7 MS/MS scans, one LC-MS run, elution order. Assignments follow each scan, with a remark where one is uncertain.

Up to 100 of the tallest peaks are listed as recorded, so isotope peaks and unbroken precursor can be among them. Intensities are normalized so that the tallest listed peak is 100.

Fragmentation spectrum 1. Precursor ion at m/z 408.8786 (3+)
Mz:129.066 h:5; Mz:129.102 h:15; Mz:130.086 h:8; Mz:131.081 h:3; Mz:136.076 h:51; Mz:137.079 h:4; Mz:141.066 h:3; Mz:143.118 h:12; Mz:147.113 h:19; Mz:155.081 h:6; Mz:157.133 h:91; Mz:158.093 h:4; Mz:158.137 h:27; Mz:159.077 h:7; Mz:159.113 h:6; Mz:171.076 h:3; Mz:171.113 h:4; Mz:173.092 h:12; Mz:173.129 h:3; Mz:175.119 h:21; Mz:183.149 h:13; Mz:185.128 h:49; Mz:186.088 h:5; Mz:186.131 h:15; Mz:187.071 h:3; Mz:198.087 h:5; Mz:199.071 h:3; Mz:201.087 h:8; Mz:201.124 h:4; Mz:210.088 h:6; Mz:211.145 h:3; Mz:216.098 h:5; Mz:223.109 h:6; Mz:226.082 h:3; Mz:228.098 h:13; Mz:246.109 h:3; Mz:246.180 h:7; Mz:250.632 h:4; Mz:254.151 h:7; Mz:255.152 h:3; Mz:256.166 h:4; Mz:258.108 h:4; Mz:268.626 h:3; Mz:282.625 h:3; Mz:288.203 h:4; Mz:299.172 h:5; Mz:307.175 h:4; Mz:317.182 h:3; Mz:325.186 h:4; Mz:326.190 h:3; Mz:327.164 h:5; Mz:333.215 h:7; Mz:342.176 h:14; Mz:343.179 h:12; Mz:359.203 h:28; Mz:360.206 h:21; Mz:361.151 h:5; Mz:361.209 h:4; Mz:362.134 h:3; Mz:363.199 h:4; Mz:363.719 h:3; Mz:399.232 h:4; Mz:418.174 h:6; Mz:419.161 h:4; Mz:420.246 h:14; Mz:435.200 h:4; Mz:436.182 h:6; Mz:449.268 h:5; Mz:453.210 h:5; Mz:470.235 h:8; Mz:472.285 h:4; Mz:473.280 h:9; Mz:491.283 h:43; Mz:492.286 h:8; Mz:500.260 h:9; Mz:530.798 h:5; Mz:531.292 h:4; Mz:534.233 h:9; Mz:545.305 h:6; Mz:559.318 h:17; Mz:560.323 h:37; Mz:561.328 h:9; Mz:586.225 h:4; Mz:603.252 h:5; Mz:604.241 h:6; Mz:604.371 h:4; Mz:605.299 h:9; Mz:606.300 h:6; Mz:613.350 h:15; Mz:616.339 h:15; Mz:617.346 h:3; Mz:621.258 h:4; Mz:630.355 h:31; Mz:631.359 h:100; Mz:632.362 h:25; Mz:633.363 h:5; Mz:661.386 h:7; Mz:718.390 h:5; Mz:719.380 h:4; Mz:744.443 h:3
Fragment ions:
* 147.113 = y1 +K
* 246.180 = y2 +V
* 333.215 = y3 +S
* 420.246 = y4 +S
* 491.283 = y5 +A
* 604.371 = y6 +I
* 661.386 = y7 +G
* 216.098 = b2 +QS
* 436.182 = b4 +YG
* 621.258 = b6 +QG
* 129.102 = y1-H2O
* 130.086 = y1-NH3
* 473.280 = y5-H2O
* 198.087 = b2-H2O
* 199.071 = b2-NH3
* 361.151 = b3-H2O
* 362.134 = b3-NH3
* 418.174 = b4-H2O
* 419.161 = b4-NH3
* 603.252 = b6-H2O
* 604.241 = b6-NH3
* 228.098 = int(ASS-H2O)
* 246.109 = int(ASS)
* 299.172 = int(QGI)
* 136.076 = Y immonium
* 137.079 = Y immonium isotope
* 492.286 = y5 isotope
First choice: QSYGQGIASSVK
Conf.: 99%
Modified residues: none
Molecular formula: C52H85N15O19
Precursor mass error: -0.5 ppm
Species: Cupriavidus metallidurans
Order taken from the database: Q1-S2, Y3-G4

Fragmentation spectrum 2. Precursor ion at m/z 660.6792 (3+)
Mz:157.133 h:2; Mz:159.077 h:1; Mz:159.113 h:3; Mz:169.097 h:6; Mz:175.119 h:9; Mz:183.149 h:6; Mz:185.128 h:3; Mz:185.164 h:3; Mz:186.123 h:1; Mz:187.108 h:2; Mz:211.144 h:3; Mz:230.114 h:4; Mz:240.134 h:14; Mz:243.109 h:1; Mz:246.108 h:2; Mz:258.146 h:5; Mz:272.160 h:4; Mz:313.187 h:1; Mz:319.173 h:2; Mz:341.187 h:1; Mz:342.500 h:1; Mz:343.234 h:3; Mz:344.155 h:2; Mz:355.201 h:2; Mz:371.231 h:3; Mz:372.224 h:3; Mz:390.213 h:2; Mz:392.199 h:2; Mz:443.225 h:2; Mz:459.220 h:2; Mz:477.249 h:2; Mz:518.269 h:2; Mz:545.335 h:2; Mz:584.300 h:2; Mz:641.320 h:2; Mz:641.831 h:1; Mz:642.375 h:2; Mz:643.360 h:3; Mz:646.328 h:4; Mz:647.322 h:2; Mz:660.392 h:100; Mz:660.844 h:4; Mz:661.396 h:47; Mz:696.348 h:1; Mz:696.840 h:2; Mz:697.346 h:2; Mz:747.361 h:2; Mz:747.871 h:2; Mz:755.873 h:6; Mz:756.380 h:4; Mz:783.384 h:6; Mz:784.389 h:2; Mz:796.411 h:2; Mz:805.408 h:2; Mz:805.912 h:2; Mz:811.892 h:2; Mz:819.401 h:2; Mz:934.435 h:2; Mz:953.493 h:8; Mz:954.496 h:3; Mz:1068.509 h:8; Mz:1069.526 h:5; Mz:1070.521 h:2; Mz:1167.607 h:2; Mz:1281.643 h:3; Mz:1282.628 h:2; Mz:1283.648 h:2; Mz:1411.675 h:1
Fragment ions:
* 175.119 = y1 +R
* 319.173 = y3 +GS
* 390.213 = y4 +A
* 518.269 = y5 +Q
* 646.328 = y6 +Q
* 783.384 = y7 +H
* 392.199 = y7++
* 953.493 = y9 +GL
* 477.249 = y9++
* 1068.509 = y10 +D
* 1167.607 = y11 +V
* 584.300 = y11++
* 1281.643 = y12 +N
* 641.320 = y12++
* 755.873 = y14++ +TQ
* 805.408 = y15++ +V
* 187.108 = b2 +VS
* 258.146 = b3 +A
* 371.231 = b4 +L
* 696.348 = y13-H2O++
* 696.840 = y13-NH3++
* 747.361 = y14-NH3++
* 169.097 = b2-H2O
* 240.134 = b3-H2O
* 796.411 = b8-NH3
* 159.113 = a2
* 343.234 = a4
* 157.133 = int(AL-CO)
* 159.077 = int(SA)
* 185.128 = int(AL)
* 230.114 = int(TQ)
* 243.109 = int(QN)
* 272.160 = int(SAL)
* 344.155 = int(TQN)
* 443.225 = int(VTQN)
* 697.346 = y13-NH3++ isotope
* 756.380 = y14++ isotope
* 784.389 = y7 isotope
* 805.912 = y15++ isotope
* 954.496 = y9 isotope
First choice: VSALVTQNVDGLHQQAGSR
Conf.: 99%
Modified residues: none
Molecular formula: C82H138N28O29
Precursor mass error: -1.4 ppm
Species: Cupriavidus metallidurans
Order taken from the database: V1-S2, T6-Q7, G11-L12, G17-S18

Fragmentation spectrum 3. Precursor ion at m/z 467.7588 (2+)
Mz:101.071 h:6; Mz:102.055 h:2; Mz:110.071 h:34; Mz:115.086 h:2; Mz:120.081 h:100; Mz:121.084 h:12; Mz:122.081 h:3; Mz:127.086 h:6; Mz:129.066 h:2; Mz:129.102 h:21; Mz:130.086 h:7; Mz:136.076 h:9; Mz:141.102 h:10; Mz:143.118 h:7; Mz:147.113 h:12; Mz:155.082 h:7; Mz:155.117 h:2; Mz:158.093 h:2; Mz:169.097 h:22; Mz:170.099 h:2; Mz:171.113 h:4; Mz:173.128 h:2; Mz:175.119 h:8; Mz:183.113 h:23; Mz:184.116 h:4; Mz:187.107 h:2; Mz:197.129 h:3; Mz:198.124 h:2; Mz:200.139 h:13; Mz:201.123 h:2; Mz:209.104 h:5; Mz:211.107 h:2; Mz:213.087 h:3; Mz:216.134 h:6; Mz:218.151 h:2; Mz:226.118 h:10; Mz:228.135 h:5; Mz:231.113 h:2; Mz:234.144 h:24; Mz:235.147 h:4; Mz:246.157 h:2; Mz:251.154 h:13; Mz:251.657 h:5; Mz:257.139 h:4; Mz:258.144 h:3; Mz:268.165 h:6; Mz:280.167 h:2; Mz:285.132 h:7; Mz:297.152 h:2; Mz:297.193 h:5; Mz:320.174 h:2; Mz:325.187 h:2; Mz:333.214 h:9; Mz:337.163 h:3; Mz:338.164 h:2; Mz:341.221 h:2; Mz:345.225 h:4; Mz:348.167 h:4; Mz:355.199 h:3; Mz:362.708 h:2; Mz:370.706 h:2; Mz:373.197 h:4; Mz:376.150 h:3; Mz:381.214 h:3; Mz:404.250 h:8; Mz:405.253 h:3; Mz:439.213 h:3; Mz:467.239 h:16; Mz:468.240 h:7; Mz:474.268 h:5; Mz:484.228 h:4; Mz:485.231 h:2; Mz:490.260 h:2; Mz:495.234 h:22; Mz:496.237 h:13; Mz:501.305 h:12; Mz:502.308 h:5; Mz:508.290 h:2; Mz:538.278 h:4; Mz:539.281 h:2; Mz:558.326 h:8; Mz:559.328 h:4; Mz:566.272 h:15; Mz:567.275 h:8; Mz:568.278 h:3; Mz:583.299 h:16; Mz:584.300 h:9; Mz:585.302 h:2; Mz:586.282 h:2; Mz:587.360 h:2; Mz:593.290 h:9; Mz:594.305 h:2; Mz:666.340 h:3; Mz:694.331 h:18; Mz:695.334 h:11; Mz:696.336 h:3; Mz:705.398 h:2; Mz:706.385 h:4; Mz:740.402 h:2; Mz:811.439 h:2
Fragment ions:
* 175.119 = y1 +R
* 345.225 = y3 +GL
* 474.268 = y4 +E
* 587.360 = y5 +I
* 362.708 = y6++ +H
* 211.107 = b2 +[Gln->pyro-Glu]-QV
* 348.167 = b3 +H
* 158.093 = y1-NH3
* 183.113 = a2
* 320.174 = a3
* 101.071 = Q immonium
* 102.055 = E immonium
* 110.071 = H immonium
* 184.116 = a2 isotope
First choice: [Gln->pyro-Glu]-QVHIEGLR
Conf.: 75%
Next best: NLIPDYAK isolated at M+1, 5%; anything else, 20%

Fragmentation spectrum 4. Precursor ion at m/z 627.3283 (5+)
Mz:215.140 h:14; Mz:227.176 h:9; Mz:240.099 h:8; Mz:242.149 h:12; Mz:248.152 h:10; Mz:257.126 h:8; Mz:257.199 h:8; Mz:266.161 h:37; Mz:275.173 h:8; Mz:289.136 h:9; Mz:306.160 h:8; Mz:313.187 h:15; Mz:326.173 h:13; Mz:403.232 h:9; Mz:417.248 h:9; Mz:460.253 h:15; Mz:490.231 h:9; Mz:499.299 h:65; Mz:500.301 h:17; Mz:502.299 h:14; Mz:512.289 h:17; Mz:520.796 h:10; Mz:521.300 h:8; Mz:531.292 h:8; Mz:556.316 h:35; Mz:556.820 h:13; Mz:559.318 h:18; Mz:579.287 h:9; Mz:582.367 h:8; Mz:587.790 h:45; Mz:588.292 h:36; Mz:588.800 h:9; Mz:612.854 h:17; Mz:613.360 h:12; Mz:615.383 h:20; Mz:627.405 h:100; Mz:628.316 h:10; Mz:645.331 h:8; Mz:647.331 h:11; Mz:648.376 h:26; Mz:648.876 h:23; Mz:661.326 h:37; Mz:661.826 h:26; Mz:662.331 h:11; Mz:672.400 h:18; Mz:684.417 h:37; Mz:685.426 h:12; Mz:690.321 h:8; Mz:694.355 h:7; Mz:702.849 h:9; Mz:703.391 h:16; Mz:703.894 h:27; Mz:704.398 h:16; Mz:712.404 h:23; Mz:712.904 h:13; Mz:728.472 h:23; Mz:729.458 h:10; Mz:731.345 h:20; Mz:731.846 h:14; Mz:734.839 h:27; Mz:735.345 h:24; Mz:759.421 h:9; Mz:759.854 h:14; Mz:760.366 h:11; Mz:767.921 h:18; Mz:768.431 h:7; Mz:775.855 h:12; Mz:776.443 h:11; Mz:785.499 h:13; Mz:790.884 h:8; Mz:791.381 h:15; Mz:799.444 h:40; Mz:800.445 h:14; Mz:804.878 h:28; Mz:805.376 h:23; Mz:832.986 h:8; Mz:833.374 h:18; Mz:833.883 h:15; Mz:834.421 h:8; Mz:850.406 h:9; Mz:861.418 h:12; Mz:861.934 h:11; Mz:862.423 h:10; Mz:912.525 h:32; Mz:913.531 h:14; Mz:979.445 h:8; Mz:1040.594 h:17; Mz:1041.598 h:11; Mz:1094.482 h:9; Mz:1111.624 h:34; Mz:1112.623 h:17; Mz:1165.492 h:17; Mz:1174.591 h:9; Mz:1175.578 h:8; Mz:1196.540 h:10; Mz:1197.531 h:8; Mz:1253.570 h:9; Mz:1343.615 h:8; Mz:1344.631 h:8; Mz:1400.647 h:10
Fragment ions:
* 499.299 = y4
* 684.417 = y6 +GK
* 799.444 = y7 +D
* 912.525 = y8 +L
* 1040.594 = y9 +Q
* 520.796 = y9++
* 1111.624 = y10 +A
* 556.316 = y10++
* 612.854 = y11++ +I
* 648.376 = y12++ +A
* 712.404 = y13++ +Q
* 776.443 = y14++ +Q
* 832.986 = y15++ +L
* 257.199 = b2 +KK
* 582.367 = b5 +PVE
* 1174.591 = b11
* 587.790 = b11++
* 661.326 = b12++ +F
* 734.839 = b13++ +M[Oxidation]
* 490.231 = b13+++
* 791.381 = b14++ +L
* 512.289 = y9-NH3++
* 703.391 = y13-H2O++
* 703.894 = y13-NH3++
* 767.921 = y14-NH3++
* 579.287 = b11-NH3++
* 242.149 = int(LQ)
* 257.126 = int(QQ)
* 313.187 = int(QAI)
* 326.173 = int(PVE)
* 500.301 = y4 isotope
* 521.300 = y9++ isotope
* 556.820 = y10++ isotope
* 588.292 = b11++ isotope
* 613.360 = y11++ isotope
* 648.876 = y12++ isotope
* 661.826 = b12++ isotope
* 662.331 = b12++ 2nd isotope
* 685.426 = y6 isotope
* 704.398 = y13-NH3++ isotope
* 712.904 = y13++ isotope
* 735.345 = b13++ isotope
* 800.445 = y7 isotope
* 913.531 = y8 isotope
* 1041.598 = y9 isotope
* 1112.623 = y10 isotope
First choice: KKPVEFGSADDFM[Oxidation]LQQAIAQLDGKPVQR
Conf.: 99%
Modified residues: oxidation on M13
Molecular formula: C138H222N38O43S
Precursor mass error: -0.7 ppm
Species: Cupriavidus metallidurans
Order taken from the database: P3-E5, F6-D11, G23-K24, P25-R28

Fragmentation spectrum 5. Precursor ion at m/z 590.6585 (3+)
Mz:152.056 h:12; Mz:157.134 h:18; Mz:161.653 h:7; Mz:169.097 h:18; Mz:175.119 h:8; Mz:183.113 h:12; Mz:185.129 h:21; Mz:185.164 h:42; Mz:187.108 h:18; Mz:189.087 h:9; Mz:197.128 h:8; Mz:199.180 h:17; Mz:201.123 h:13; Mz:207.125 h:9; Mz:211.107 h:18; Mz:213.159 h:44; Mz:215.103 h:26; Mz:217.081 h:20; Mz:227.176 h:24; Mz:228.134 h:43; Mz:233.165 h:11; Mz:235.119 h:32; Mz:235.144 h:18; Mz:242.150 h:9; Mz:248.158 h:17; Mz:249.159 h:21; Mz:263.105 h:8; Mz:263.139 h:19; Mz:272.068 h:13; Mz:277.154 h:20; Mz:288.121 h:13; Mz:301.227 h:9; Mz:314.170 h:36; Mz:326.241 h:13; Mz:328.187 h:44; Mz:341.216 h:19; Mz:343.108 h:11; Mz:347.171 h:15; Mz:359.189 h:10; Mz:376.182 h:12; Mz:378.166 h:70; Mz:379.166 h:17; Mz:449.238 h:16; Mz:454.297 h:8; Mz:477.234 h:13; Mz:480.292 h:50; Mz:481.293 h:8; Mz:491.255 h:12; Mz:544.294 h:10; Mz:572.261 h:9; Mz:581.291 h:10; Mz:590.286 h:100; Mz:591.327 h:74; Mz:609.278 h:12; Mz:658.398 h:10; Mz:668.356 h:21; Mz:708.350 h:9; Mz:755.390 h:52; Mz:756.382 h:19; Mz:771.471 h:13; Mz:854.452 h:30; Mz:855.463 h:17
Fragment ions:
* 480.292 = y4
* 668.356 = y6 +GM
* 755.390 = y7 +S
* 854.452 = y8 +V
* 228.134 = b2 +VQ
* 341.216 = b3 +I
* 454.297 = b4 +L
* 211.107 = b2-NH3
* 481.293 = y4 isotope
* 855.463 = y8 isotope
First choice: VQILFDSIVSGMPHVK
Conf.: 90%
Modified residues: none
Molecular formula: C81H132N20O22S
Precursor mass error: -0.5 ppm
Species: Cupriavidus metallidurans
Order taken from the database: V1-Q2, F5-I8, G11-M12, P13-K16

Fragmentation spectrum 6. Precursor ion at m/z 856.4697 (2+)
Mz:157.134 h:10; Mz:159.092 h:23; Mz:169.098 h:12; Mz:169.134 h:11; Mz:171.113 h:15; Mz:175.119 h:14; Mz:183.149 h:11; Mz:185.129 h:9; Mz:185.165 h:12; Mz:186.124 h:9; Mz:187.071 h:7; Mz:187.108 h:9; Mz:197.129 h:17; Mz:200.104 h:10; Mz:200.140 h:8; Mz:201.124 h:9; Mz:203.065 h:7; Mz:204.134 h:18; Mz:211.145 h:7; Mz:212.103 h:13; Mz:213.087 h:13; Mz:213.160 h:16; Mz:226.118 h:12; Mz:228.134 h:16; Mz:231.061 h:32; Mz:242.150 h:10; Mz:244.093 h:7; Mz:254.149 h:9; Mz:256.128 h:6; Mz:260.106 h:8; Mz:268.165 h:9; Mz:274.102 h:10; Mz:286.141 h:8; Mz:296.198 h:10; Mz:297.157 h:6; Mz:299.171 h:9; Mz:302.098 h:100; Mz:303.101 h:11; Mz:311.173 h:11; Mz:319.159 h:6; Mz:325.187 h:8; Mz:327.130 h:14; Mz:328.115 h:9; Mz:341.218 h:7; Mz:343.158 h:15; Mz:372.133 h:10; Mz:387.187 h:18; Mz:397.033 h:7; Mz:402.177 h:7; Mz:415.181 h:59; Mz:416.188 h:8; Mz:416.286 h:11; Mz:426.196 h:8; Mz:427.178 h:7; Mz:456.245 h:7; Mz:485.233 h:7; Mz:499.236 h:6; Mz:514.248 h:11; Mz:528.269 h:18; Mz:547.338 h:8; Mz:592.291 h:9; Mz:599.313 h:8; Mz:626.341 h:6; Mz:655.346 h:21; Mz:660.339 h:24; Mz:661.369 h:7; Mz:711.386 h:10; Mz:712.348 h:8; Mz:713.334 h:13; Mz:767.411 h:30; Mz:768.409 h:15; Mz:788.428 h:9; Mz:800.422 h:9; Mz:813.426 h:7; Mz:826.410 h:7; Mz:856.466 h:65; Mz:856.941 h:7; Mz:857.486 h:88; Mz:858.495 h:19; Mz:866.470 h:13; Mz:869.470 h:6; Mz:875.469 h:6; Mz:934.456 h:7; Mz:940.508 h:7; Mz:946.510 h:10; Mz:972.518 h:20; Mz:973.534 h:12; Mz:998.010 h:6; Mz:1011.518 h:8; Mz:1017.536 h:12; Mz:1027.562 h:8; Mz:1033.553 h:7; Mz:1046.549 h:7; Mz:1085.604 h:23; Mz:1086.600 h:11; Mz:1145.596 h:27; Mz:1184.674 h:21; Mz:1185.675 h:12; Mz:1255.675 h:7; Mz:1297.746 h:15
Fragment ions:
* 416.286 = y4
* 661.369 = y6 +NM
* 972.518 = y9 +DPV
* 1085.604 = y10 +L
* 1184.674 = y11 +V
* 1297.746 = y12 +I
* 231.061 = b2 +DD
* 302.098 = b3 +A
* 415.181 = b4 +I
* 528.269 = b5 +I
* 1033.553 = b10-H2O
* 203.065 = a2
* 274.102 = a3
* 387.187 = a4
* 856.466 = p++
* 311.173 = int(PVN)
* 402.177 = int(VNMG)
* 426.196 = int(DPVN)
* 499.236 = int(PVNMG)
* 303.101 = b3 isotope
* 416.188 = b4 isotope
* 1086.600 = y10 isotope
* 1185.675 = y11 isotope
First choice: DDAIIVLDPVNMGVIK
Conf.: 99%
Modified residues: none
Molecular formula: C76H130N18O24S
Precursor mass error: +1.3 ppm
Species: Cupriavidus metallidurans
Order taken from the database: D8-V10, N11-M12, G13-K16

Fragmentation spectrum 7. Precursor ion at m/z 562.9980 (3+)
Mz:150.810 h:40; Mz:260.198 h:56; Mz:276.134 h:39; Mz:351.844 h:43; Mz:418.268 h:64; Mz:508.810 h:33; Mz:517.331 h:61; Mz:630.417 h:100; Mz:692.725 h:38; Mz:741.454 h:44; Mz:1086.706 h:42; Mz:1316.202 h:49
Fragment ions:
* 260.198 = y2 +IK
* 418.268 = y4 +SA
* 517.331 = y5 +V
* 630.417 = y6 +L
* 741.454 = y7-NH3
* 276.134 = int(FQ)
First choice: LPNISASVFQLVSAIK
Conf.: 90%
Modified residues: none
Molecular formula: C78H131N19O22
Precursor mass error: +0.3 ppm
Species: Cupriavidus metallidurans
Order taken from the database: L1-Q10, S13-A14, I15-K16

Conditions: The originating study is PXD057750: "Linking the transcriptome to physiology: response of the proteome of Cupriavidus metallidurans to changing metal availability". The biological material was derived from Cupriavidus metallidurans CH34. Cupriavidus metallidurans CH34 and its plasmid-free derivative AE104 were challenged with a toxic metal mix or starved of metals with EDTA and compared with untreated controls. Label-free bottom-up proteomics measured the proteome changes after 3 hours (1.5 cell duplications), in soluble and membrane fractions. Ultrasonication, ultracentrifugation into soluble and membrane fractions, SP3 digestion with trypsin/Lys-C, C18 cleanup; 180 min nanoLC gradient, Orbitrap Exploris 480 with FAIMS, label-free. Experimental condition: medium: Tris-buffered mineral salt medium with sodium gluconate. The digestion used trypsin. Mass spectrometer Orbitrap Exploris 480, fragmentation HCD.